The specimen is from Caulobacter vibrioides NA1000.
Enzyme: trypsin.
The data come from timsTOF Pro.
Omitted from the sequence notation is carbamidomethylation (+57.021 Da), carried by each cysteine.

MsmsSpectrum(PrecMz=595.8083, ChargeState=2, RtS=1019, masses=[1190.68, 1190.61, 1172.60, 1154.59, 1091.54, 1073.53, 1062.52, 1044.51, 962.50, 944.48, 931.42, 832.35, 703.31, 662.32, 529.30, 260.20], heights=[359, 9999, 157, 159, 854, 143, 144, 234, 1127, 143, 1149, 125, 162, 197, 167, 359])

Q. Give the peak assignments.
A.
260.20 y2 +LK
529.30 y5 +PGD
962.50 y9
1091.54 y10 +E
662.32 b6
931.42 b9 +PGD
1044.51 b10 +L
944.48 y9-H2O
1073.53 y10-H2O
1190.61 precursor

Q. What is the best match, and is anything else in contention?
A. VEGGYRPGDLK 0.99

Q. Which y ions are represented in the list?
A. y2, y5, y9 and y10.

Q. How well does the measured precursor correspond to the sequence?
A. The calculated m/z equals 595.8118; accordingly, the error equals -5.9 ppm.

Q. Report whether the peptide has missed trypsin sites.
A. It has none.

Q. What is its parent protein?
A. Outer membrane protein (CCNA_03609, A0A0H3CCM9), residues 83 to 93.